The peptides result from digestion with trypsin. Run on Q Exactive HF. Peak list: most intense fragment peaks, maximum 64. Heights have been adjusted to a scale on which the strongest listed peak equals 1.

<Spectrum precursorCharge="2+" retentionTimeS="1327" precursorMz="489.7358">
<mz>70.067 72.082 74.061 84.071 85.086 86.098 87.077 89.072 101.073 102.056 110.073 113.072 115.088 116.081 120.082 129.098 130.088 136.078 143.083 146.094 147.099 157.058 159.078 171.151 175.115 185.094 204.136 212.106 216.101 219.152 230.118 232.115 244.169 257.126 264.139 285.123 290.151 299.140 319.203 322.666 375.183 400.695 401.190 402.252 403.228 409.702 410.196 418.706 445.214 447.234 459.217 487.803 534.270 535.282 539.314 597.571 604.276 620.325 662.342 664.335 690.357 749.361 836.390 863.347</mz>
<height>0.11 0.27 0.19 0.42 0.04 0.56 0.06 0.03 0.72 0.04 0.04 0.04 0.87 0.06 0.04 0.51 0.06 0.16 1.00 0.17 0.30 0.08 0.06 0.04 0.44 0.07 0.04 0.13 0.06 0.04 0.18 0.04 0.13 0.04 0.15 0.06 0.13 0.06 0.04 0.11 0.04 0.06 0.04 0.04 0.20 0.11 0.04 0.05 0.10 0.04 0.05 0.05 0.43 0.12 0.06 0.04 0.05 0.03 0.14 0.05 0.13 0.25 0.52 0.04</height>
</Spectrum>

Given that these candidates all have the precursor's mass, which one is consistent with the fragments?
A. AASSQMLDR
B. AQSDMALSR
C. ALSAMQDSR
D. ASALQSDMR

A - AASSQMLDR. Matched b and y fragment ions: 10 for A, 0 for B, 0 for C and 4 for D.

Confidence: 99%
Marked peaks:
- y2, 290.15
- y3, 403.23
- y4, 534.27
- y5, 662.34
- y6, 749.36
- y6^2, 375.18
- y7, 836.39
- y7^2, 418.71
- b2, 143.08
- b3, 230.12
- y5-H2O^2, 322.67
- y7-H2O^2, 409.70
- y8-H2O^2, 445.21
- b3-H2O, 212.11
- b4-H2O, 299.14
- a2, 115.09
- int(AS), 159.08
- imm(L/I), 86.10
- imm(Q), 101.07